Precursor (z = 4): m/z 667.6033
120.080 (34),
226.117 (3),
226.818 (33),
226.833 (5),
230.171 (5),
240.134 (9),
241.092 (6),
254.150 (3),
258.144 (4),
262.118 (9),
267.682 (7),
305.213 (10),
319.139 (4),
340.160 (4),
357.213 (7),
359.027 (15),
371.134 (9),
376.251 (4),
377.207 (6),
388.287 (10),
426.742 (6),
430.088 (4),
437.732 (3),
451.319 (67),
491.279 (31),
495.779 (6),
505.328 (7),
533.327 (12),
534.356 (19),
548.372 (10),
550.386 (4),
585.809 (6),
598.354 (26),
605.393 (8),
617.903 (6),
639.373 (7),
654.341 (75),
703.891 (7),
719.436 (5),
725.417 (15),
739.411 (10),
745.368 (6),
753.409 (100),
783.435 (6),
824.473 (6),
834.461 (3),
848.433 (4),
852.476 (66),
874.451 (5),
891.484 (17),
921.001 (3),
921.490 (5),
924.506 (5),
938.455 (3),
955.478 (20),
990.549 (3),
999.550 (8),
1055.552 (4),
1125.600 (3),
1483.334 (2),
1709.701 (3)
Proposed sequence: [TMTpro]-ADYVVFNGSVGSLVGDNAM[Oxidation]K[TMTpro] (firm)
Molecular formula: C105[13C]14H189N25[15N]4O37S
Monoisotopic mass: 2666.3871 Da
Explained intensity: 69%
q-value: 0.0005
Source protein: Copper-containing nitrite reductase (Bd2608, Q6MK08)
Stretches of unproven order: N7-V14, G15-D16, N17-A18
Peak labels:
m/z 120.080: imm F
m/z 240.134: int GSL-H2O
m/z 258.144: int GSL
m/z 262.118: int FN
m/z 305.213: cleaved tag
m/z 319.139: int FNG
m/z 357.213: int VGSL
m/z 376.251: b1
m/z 451.319: y1
m/z 491.279: b2
m/z 534.356: y2-CH4SO
m/z 598.354: y2
m/z 605.393: y3-CH4SO
m/z 654.341: b3
m/z 719.436: y4-CH4SO
m/z 725.417: a4
m/z 753.409: b4
m/z 783.435: y4
m/z 834.461: b5-H2O
m/z 852.476: b5
m/z 891.484: y6-CH4SO
m/z 938.455: y6-NH3
m/z 955.478: y6
m/z 990.549: y7-CH4SO
m/z 999.550: b6

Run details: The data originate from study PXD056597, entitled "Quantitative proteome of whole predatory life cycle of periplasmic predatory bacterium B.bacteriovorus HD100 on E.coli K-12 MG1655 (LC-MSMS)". The sample is from Bdellovibrio bacteriovorus HD100. Recorded for this sample: strain: HD100 and K-12 MG1655; material: cell pellet; genotype: wild type; medium: Ca/HEPES buffer. Enzymatic digestion was performed using trypsin. Spectrometer: Orbitrap Fusion Lumos.